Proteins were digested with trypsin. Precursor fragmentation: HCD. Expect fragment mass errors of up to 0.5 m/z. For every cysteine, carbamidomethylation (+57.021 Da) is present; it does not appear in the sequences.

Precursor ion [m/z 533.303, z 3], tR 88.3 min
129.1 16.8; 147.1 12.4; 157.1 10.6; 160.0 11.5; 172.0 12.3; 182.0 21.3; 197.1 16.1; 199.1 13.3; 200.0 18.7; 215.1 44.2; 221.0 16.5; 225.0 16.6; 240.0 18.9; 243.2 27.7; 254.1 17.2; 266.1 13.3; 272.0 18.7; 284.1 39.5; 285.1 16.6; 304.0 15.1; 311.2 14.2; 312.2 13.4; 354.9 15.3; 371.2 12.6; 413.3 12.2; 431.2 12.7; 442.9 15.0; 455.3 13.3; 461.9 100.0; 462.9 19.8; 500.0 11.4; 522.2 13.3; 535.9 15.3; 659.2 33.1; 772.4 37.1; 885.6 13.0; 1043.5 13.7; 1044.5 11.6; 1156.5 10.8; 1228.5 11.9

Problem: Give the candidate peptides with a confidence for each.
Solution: LEQAISALIDLFHK
Reliability: 0.99

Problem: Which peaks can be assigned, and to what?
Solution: [(129.1, "y1-18"), (147.1, "y1"), (215.1, "a2"), (225.0, "b2-18"), (266.1, "y2-18"), (284.1, "y2"), (371.2, "b3"), (431.2, "y3"), (522.2, "y9^2"), (659.2, "y5"), (772.4, "y6"), (885.6, "y7"), (1043.5, "y9"), (1156.5, "y10")]

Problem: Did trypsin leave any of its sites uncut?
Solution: No.

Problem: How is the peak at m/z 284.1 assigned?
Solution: m/z 284.1 is assigned as y2, that is, the last 2 residues (HK), charge 1+.

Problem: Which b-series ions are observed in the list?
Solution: b3.